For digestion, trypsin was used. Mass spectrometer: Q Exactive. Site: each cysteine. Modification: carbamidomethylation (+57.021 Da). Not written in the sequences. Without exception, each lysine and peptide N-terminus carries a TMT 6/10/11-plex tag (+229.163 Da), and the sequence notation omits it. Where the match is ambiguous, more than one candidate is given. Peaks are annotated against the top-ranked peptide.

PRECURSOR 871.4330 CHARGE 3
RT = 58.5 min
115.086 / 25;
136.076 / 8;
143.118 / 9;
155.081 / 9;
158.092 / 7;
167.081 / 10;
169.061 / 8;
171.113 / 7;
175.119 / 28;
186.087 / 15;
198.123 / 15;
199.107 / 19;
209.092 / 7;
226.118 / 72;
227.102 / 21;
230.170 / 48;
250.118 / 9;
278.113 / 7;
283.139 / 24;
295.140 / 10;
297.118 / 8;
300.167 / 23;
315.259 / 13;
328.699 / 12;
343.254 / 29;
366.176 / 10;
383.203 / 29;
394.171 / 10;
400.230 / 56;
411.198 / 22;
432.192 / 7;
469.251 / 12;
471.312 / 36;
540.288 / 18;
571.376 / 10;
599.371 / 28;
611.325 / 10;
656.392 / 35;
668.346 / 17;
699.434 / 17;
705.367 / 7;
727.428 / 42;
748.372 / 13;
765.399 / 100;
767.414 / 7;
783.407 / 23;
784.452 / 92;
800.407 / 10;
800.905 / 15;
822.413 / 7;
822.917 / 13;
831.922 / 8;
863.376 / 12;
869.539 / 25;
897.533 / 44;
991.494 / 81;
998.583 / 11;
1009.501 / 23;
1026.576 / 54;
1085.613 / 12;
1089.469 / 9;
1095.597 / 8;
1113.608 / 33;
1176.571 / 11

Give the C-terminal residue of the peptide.
Arginine, symbol R.

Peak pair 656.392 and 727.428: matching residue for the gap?
Difference 71.036, in line with alanine (A) (residue mass 71.037).

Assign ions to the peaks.
int. GL-CO (143.118) | int. PG (155.081) | y1-NH3 (158.092) | int. GL (171.113) | y1 (175.119) | int. QG (186.087) | int. PQ-CO (198.123) | int. PE-CO (199.107) | int. PE-H2O (209.092) | int. PQ (226.118) | int. PE (227.102) | whole tag (230.170) | int. PQG (283.139) | a1 (315.259) | b1 (343.254) | y3-NH3 (383.203) | y3 (400.230) | int. PQGQ (411.198) | y8++ (432.192) | y4-H3PO4 (469.251) | b2 (471.312) | y5-H3PO4 (540.288) | a3 (571.376) | b3 (599.371) | y6-H3PO4 (611.325) | b4 (656.392) | y7-H3PO4 (668.346) | a5 (699.434) | b5 (727.428) | y8-H3PO4 (765.399) | b6 (784.452) | y8 (863.376) | a7 (869.539) | b7 (897.533) | y10-H3PO4 (991.494) | a8 (998.583) | b8 (1026.576) | a9 (1085.613) | y10 (1089.469) | b9-H2O (1095.597) | b9 (1113.608) | y12-H3PO4 (1176.571)

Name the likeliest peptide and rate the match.
#1 LQQGAGLESPQGQPEPGAAS(ph)PQR | 0.90

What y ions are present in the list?
y1, y3, y8 and y10.